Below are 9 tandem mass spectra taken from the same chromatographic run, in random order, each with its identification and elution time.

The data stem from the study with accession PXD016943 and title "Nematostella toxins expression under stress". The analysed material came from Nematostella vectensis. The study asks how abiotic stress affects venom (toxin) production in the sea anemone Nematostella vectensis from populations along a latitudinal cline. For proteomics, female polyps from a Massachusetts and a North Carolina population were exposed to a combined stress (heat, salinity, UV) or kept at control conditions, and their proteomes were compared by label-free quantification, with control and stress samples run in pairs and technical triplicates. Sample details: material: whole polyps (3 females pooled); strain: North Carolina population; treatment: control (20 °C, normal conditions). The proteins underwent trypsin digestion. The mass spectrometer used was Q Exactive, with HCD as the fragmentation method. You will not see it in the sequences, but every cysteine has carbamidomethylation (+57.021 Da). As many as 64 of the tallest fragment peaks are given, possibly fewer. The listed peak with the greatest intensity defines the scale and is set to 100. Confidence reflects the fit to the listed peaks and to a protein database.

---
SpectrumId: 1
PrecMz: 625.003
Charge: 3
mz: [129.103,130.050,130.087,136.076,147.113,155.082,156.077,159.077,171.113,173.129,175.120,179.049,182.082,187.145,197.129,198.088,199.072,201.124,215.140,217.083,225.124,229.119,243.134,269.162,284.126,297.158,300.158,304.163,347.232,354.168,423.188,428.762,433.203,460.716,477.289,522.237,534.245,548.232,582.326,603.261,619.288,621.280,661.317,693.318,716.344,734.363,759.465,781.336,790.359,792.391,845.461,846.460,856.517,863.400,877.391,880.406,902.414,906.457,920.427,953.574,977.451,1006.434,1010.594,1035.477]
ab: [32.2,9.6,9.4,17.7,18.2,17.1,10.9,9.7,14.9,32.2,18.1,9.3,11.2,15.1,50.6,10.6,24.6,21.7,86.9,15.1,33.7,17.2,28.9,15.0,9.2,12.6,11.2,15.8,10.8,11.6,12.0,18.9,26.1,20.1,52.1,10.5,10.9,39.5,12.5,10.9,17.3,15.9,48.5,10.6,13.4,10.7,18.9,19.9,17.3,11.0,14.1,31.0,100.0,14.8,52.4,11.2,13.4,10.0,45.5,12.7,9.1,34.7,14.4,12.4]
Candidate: TGHHTSLEGPPGEILTVK 99%
Assignments:
y1-H2O 129.103
y1-NH3 130.087
y1 147.113
b2 159.077
internal EGP 284.126
internal LEG 300.158
y3 347.232
y8++ 428.762
b9++ 460.716
y9++ 477.289
b5 534.245
b6-H2O 603.261
b6 621.280
b7 734.363
y7 759.465
y8 856.517
b8 863.400
b9-H2O 902.414
b9 920.427
y9 953.574
y10 1010.594
Recorded at 47.9 min

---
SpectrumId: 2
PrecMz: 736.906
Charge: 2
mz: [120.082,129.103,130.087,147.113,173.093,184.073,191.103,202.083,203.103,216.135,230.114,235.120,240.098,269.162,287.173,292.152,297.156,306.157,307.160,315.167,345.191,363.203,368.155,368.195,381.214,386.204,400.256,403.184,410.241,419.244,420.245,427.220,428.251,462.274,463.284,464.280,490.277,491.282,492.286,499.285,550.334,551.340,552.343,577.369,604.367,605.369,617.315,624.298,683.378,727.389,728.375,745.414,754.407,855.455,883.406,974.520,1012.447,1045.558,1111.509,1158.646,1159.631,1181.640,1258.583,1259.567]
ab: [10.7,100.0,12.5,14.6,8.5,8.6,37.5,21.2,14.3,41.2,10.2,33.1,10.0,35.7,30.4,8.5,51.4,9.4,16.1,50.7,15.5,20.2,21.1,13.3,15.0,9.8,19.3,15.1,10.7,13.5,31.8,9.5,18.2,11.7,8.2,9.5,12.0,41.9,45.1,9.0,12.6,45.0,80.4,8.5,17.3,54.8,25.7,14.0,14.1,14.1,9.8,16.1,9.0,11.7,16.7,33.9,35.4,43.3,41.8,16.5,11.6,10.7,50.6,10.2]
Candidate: GGSIIATQKPDITTA 99%
Assignments:
y2-H2O 173.093
b3-H2O 184.073
y2 191.103
b3 202.083
a4 287.173
y3 292.152
b4-H2O 297.156
b4 315.167
a5 400.256
b5-H2O 410.241
internal PDIT 427.220
b5 428.251
b6 499.285
y6 617.315
b14-H2O++ 683.378
y7 745.414
y8-H2O 855.455
y9 974.520
y10 1045.558
y11 1158.646
b12 1181.640
Recorded at 70.6 min

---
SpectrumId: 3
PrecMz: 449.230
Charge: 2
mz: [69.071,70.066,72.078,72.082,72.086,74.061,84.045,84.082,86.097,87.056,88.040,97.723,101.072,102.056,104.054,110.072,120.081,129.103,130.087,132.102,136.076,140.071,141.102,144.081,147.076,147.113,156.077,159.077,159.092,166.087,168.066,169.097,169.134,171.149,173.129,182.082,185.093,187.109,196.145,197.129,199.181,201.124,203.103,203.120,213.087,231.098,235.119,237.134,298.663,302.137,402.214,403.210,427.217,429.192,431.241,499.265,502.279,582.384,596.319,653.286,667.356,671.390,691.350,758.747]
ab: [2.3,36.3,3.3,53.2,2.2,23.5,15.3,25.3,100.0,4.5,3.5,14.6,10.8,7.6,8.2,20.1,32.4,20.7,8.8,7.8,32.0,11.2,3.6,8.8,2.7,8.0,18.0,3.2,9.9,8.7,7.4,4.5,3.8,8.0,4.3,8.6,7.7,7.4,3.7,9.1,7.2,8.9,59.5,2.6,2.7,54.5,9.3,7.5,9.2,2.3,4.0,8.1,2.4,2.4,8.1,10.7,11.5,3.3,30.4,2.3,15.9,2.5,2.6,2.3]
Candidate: TEAPPHVF 95%
Assignments:
imm. P 70.066
imm. V 72.082
a1 74.061
imm. E-H2O 84.045
imm. E 102.056
imm. H 110.072
imm. F 120.081
internal AP-CO 141.102
y1 166.087
internal AP 169.097
a2 203.103
b2-H2O 213.087
b2 231.098
internal PH 235.119
internal HV 237.134
y5++ 298.663
b3 302.137
y3 402.214
internal APPH 403.210
internal PPHV 431.241
y4 499.265
y5 596.319
y6 667.356
Recorded at 56.2 min

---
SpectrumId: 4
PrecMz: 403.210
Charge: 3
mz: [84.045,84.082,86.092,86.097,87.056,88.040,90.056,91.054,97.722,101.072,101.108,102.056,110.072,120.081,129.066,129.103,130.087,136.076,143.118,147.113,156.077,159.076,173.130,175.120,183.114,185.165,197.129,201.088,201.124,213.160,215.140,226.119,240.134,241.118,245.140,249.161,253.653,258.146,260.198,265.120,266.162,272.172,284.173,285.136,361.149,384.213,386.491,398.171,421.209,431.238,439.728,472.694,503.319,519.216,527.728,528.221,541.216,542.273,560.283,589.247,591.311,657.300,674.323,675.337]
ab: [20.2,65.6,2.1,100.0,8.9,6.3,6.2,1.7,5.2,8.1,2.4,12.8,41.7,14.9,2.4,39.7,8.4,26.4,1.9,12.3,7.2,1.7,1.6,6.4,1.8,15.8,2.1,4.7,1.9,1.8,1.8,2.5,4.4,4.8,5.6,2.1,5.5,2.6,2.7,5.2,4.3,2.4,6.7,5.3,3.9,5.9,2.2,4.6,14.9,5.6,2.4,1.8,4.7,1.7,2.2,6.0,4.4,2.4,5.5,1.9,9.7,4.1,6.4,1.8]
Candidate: KEYINEFHK 99%
Assignments:
imm. E-H2O 84.045
imm. K-NH3 84.082
imm. L/I 86.097
imm. N 87.056
a1 101.108
imm. E 102.056
imm. H 110.072
imm. F 120.081
y1-H2O 129.103
y1-NH3 130.087
imm. Y 136.076
y1 147.113
b2-H2O 240.134
b2-NH3 241.118
b2 258.146
y2-H2O 266.162
y2 284.173
internal FH 285.136
b3 421.209
y3 431.238
internal NEFH 528.221
y4-H2O 542.273
y4 560.283
y5-NH3 657.300
y5 674.323
Recorded at 36.9 min

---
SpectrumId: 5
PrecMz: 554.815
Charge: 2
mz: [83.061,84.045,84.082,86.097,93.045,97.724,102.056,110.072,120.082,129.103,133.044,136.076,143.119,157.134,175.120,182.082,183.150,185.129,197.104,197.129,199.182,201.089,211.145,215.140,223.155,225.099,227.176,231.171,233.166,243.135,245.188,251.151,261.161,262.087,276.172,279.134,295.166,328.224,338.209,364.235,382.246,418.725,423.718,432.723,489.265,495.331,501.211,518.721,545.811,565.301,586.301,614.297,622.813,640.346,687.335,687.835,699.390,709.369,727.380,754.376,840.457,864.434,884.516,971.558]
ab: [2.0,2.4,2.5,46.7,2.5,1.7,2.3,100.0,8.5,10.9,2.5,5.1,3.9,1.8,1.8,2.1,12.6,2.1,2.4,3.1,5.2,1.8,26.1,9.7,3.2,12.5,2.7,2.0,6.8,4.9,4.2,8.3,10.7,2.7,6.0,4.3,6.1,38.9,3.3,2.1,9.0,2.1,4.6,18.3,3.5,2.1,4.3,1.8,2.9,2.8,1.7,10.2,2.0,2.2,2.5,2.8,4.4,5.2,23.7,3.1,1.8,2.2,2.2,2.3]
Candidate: HSFEIIHLL 99%
Assignments:
imm. E-H2O 84.045
imm. L/I 86.097
imm. E 102.056
imm. H 110.072
imm. F 120.082
a2 197.104
internal EI-CO 215.140
internal IH-CO 223.155
b2 225.099
y2-H2O 227.176
internal EI 243.135
y2 245.188
internal IH 251.151
y3-H2O 364.235
y3 382.246
b7-H2O++ 423.718
b7++ 432.723
b8++ 489.265
y4 495.331
b4 501.211
precursor-H2O++ 545.811
a5 586.301
b5 614.297
b6-H2O 709.369
b6 727.380
b7 864.434
y8 971.558
Recorded at 101.5 min

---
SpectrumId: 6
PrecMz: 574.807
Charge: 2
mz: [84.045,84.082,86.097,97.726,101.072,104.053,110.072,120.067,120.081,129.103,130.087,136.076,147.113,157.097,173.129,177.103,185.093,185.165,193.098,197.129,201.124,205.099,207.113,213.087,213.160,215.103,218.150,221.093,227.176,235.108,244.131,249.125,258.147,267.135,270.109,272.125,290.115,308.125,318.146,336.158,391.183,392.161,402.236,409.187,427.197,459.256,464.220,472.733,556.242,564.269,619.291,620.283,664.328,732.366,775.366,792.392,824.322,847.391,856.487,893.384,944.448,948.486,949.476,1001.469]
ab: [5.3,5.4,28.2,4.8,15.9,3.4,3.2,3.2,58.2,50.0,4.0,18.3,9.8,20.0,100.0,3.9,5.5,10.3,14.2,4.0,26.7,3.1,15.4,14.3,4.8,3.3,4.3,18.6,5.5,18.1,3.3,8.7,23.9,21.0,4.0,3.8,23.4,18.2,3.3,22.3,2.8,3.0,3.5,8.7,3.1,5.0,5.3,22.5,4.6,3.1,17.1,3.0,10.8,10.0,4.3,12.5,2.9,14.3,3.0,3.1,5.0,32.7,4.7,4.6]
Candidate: TVGVQTVMDAK 99%
Assignments:
imm. Q-NH3 84.045
imm. K-NH3 84.082
imm. Q 101.072
imm. M 104.053
y1-H2O 129.103
y1-NH3 130.087
y1 147.113
a2 173.129
b2 201.124
y2 218.150
b3 258.147
y4 464.220
y6 664.328
y7-NH3 775.366
y7 792.392
y9 948.486
Recorded at 63.9 min

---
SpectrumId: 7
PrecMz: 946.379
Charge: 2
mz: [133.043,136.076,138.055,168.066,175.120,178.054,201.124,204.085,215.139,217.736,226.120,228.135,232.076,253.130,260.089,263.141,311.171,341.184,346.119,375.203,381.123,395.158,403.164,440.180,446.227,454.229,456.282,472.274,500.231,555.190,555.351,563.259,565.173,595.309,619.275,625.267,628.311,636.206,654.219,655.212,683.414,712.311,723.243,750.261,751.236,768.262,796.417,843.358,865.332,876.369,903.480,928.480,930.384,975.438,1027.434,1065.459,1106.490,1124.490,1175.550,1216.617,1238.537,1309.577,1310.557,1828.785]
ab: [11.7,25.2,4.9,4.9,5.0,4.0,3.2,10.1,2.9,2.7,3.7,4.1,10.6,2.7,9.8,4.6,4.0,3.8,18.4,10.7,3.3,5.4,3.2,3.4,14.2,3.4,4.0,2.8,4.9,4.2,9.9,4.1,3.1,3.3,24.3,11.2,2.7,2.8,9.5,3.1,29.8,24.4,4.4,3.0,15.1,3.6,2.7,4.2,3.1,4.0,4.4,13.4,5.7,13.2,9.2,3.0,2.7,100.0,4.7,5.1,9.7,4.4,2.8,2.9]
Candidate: SDGYCANPPSMPDHNVM 99%
Assignments:
imm. C(cam) 133.043
imm. Y 136.076
internal CA 232.076
b3 260.089
internal CAN 346.119
internal GYC 381.123
y4 500.231
internal PDHNV 563.259
b5-H2O 565.173
internal PPSMPD 625.267
b6-H2O 636.206
b6 654.219
y6 712.311
b7-H2O 750.261
b7-NH3 751.236
b7 768.262
y7 843.358
y8 930.384
y9 1027.434
y10-H2O 1106.490
y10 1124.490
y11 1238.537
y12 1309.577
Recorded at 80.5 min

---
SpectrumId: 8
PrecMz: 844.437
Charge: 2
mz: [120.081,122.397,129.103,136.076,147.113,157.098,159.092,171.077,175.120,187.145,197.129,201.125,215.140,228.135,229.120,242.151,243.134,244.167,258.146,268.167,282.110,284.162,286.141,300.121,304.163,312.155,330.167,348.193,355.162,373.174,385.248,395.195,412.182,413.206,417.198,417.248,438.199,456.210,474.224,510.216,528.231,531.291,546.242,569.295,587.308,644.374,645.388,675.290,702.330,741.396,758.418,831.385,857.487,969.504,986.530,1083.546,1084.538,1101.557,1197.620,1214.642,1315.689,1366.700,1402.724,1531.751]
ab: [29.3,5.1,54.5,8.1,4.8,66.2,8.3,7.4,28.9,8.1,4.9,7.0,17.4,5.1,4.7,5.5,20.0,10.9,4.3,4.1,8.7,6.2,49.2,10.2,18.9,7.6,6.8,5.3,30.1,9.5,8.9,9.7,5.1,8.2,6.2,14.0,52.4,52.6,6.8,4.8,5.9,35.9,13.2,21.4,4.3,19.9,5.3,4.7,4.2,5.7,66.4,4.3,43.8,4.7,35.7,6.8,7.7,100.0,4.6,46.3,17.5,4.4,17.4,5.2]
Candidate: [Carbamyl]-LESTLDEVNLNLER 90%
Assignments:
a1 129.103
b1 157.098
y1 175.120
internal TL-CO 187.145
internal TL-H2O 197.129
internal LD-CO 201.125
internal TL 215.140
internal NL 228.135
internal LD 229.120
internal LE 243.134
a2 258.146
b2 286.141
y2 304.163
internal TLD-H2O 312.155
internal TLD 330.167
b3-H2O 355.162
b3 373.174
internal STLD 417.198
y3 417.248
b4-H2O 456.210
b4 474.224
y4 531.291
b5-H2O 569.295
b5 587.308
y5 644.374
b6 702.330
y6-NH3 741.396
y6 758.418
y7 857.487
y8-NH3 969.504
y8 986.530
y9-H2O 1083.546
y9-NH3 1084.538
y9 1101.557
y10-NH3 1197.620
y10 1214.642
y11 1315.689
b12-H2O 1366.700
y12 1402.724
Recorded at 139.9 min

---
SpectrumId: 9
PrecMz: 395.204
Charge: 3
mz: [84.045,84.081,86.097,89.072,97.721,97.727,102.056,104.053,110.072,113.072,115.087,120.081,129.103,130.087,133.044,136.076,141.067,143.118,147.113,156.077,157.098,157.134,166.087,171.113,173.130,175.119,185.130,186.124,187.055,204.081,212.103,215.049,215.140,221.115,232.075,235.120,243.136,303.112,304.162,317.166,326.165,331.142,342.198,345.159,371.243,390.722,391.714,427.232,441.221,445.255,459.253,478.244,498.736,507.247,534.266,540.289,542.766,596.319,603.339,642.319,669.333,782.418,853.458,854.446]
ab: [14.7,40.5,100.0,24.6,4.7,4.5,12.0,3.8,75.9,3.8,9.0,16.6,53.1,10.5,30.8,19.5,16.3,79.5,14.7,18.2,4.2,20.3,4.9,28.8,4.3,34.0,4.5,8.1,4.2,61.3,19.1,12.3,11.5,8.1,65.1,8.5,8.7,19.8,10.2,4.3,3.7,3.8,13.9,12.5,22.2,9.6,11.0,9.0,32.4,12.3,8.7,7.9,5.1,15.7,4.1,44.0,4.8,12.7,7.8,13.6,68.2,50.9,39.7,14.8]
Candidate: VACAIEVHER 99%
Assignments:
imm. E-H2O 84.045
imm. L/I 86.097
imm. E 102.056
imm. H 110.072
imm. C(cam) 133.044
a2 143.118
internal AI-CO 157.134
b2 171.113
y1 175.119
internal AI 185.130
internal AC-CO 204.081
internal IE-CO 215.140
y3++ 221.115
internal AC 232.075
internal IE 243.136
internal ACA 303.112
y2 304.162
y5-H2O++ 326.165
b3 331.142
internal CAI 345.159
y6++ 391.714
y7++ 427.232
y3 441.221
y8-NH3++ 498.736
y8++ 507.247
y4 540.289
y9++ 542.766
y5 669.333
y6 782.418
y7 853.458
Recorded at 38.0 min